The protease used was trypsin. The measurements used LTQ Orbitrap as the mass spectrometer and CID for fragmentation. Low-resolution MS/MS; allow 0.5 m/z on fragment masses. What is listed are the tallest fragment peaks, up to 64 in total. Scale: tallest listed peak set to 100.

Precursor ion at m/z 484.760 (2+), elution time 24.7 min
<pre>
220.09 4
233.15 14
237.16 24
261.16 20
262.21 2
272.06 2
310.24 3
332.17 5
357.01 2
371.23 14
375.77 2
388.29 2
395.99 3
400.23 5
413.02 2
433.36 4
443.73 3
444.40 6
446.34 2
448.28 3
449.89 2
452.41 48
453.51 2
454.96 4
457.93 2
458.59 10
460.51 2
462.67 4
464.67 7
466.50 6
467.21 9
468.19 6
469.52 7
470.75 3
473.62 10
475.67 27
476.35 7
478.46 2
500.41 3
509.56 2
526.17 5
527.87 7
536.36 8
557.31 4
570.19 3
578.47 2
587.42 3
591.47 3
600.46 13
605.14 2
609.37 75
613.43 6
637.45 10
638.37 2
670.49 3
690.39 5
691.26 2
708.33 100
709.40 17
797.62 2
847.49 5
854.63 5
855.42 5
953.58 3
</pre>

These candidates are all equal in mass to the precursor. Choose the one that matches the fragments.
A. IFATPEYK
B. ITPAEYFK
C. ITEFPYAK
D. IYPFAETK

A, which is IFATPEYK.

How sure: firm
Ion assignments:
y2 310.24
y4 536.36
y5 637.45
y6 708.33
y7 855.42
b2 261.16
b3 332.17
b4 433.36
y6-H2O 690.39
a2 233.15
precursor-H2O 2+ 475.67
y5 M+1 638.37
y6-H2O M+1 691.26
y6 M+1 709.40